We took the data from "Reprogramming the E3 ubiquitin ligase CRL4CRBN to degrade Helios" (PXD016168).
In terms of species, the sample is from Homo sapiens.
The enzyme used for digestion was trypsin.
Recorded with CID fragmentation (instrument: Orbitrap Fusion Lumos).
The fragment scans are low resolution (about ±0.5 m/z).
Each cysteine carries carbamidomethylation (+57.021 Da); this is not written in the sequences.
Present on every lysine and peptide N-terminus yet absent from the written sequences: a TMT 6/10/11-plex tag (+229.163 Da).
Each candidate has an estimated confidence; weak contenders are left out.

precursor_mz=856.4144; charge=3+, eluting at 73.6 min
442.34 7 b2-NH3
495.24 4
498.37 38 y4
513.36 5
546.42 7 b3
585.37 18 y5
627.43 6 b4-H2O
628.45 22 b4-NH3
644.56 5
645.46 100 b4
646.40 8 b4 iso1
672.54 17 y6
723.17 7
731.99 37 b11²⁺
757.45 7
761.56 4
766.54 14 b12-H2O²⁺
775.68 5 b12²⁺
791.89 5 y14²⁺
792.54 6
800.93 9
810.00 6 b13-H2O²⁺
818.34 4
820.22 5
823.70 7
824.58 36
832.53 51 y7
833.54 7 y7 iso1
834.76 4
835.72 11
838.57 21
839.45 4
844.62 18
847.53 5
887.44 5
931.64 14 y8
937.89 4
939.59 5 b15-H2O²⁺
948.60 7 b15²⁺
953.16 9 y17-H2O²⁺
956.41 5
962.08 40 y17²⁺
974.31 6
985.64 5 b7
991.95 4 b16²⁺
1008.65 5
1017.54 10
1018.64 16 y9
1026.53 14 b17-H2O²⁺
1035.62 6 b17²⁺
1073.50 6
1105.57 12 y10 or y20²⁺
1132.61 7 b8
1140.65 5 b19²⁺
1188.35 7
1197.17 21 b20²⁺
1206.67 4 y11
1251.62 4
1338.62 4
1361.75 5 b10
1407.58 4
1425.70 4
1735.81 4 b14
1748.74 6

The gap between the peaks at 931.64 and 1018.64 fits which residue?
A gap of 87.00 fits serine (S), residue mass 87.03.

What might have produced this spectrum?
{"QTSVPDQM(ox)DNTSSVCSSPLIR": "99%"}

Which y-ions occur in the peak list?
y4, y5, y6, y7, y8, y9, y11, y14 and y17.

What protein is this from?
Sorting nexin-16 (SNX16, P57768), residues 54 to 74.

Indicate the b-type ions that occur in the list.
b3, b4, b7, b8, b10, b11, b12, b14, b15, b16, b17, b19 and b20.

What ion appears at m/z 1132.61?
The identity of the m/z 1132.61 peak is b8: the first 8 residues (QTSVPDQM), charge 1+.